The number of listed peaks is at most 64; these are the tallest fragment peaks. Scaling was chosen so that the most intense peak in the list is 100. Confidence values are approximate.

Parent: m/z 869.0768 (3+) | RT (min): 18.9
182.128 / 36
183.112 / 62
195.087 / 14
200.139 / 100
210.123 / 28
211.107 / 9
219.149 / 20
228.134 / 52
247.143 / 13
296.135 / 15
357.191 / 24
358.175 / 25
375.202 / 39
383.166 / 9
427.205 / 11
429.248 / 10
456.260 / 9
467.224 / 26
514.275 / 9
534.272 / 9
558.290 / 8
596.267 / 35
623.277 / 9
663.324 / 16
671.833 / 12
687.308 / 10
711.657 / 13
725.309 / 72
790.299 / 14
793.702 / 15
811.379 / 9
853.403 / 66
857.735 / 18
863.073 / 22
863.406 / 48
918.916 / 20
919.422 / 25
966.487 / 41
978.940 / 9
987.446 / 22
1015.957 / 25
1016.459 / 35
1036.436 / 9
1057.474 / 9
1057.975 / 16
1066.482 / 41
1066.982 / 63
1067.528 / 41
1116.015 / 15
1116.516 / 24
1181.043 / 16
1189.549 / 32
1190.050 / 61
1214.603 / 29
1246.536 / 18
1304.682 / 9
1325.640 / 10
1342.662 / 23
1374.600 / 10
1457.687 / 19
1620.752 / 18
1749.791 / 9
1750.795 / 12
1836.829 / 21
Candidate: QVFVTGHSEYDQFTLKEEYER (confidence 99%)
Modified residues: none | Formula: C117H169N29O39 | Calculated mass: 2604.2132 Da | Precursor error: -1.8 ppm | Matched intensity: 87% | Cleavages seen: 17 of 20 | Measured neutral mass: 2604.209 Da | Order not fixed by the main ion series: Q1-V2, Y19-R21
Ions assigned: 195.087 internal GH, 200.139 a2, 210.123 b2-H2O, 211.107 b2-NH3, 219.149 internal VF-CO, 228.134 b2, 247.143 internal VF, 296.135 internal TGH, 357.191 b3-H2O, 358.175 b3-NH3, 375.202 b3, 383.166 internal TGHS, 427.205 y6++, 456.260 b4-H2O, 467.224 y3, 534.272 y8++, 558.290 b5-NH3, 596.267 y4, 623.277 b11-H2O++, 663.324 y10-NH3++, 671.833 y10++, 687.308 b12-H2O++, 725.309 y5, 853.403 y6, 863.073 precursor-H2O+++, 863.406 precursor-NH3+++, 918.916 y14++, 919.422 y14++ isotope, 966.487 y7, 978.940 y15-NH3++, 987.446 y15++, 1015.957 y16++, 1016.459 y16++ isotope, 1057.474 y17-H2O++, 1057.975 y17-NH3++, 1066.482 y17++, 1066.982 y17++ isotope, 1067.528 y8, 1116.015 y18++, 1116.516 y18++ isotope, 1181.043 y19-NH3++, 1189.549 y19++, 1190.050 y19++ isotope, 1214.603 y9, 1246.536 b11-NH3, 1325.640 y10-NH3, 1342.662 y10, 1374.600 b12-NH3, 1457.687 y11, 1620.752 y12, 1749.791 y13, 1750.795 y13 isotope, 1836.829 y14

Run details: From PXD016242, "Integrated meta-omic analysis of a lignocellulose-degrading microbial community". Sample conditions: organism: SEM1b microbial consortium (Ruminiclostridium thermocellum, Coprothermobacter proteolyticus, Methanothermobacter thermautotrophicus and others); material: cells from culture; medium: spruce cellulose medium; time: 18 h. Protein cleavage by trypsin. Spectra from Q Exactive, fragmentation method HCD.